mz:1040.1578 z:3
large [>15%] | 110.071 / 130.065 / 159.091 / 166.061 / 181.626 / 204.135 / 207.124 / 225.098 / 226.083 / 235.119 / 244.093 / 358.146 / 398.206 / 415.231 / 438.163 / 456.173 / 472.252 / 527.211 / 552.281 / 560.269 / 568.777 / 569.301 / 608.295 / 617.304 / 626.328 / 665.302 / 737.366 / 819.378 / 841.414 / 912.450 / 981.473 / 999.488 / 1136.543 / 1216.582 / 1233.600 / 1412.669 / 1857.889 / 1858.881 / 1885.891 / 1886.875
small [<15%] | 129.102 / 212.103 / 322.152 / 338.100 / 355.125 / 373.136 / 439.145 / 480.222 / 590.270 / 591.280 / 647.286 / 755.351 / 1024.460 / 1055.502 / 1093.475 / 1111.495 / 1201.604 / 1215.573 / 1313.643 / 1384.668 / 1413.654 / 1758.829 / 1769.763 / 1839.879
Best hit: ENETALSGPRPMEWSTVPHSASQGPGPNGK
Certainty: 90%
Not ruled out: none
Modified residues: none; Calculated mass: 3117.4574 Da; Matched intensity: 76%; Taxon: Arabidopsis thaliana; Measured neutral mass: 3117.452 Da
Fragment assignments:
immonium H	110.07
y1-H2O	129.10
immonium W	159.09
y2	204.14
internal PH-CO	207.12
internal PN	212.10
internal HS	225.10
b2-H2O	226.08
internal PH	235.12
b2	244.09
internal PHS	322.15
b3-H2O	355.13
internal PME	358.15
b3	373.14
y4-NH3	398.21
y4	415.23
b4-H2O	456.17
y5	472.25
internal PHSAS	480.22
b5-H2O	527.21
y6-NH3	552.28
y12-NH3²⁺	560.27
y12²⁺	568.78
y6	569.30
y13-H2O²⁺	608.30
y13²⁺	617.30
y7	626.33
y8-NH3	737.37
y9	841.41
y10	912.45
y11-H2O	981.47
y11	999.49
b10	1055.50
y12	1136.54
y13-NH3	1216.58
y13	1233.60
a17	1857.89
a17+i	1858.88
b17	1885.89

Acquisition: Sample species: Arabidopsis thaliana. Recorded for this sample: genotype: DCS3 overexpression (HA tag); treatment: immunoprecipitation bait DCS3 (HA tag). Digestion enzyme: trypsin. Which instrument and fragmentation? Orbitrap Fusion and HCD.